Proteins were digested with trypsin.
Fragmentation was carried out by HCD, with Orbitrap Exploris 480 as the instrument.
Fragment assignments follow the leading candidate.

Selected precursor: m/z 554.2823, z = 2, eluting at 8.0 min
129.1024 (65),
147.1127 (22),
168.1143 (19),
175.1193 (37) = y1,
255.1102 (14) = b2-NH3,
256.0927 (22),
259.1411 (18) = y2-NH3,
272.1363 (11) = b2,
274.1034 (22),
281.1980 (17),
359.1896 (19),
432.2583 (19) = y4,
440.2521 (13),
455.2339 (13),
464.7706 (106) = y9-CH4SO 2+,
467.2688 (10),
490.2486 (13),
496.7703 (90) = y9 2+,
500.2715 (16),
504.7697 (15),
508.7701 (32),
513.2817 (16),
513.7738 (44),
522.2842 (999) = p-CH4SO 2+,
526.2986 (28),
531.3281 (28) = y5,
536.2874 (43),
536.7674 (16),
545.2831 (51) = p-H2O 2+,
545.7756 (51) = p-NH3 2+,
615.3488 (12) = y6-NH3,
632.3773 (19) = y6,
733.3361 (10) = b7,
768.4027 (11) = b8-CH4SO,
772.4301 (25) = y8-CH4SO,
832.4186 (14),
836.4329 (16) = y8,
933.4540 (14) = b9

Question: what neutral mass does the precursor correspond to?
The value is 1106.550 Da, the product of (m/z − 1.00728) and 2.

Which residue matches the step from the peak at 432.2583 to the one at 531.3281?
The two peaks differ by 99.0698; this matches valine (V), residue mass 99.0684.

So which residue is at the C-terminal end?
Arginine, symbol R.

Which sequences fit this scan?
DRGM[Oxidation]TVGVTR
Confidence: 0.99

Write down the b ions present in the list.
b2, b7 and b9.

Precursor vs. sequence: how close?
The computed m/z is 554.2824; the error is therefore -0.2 ppm.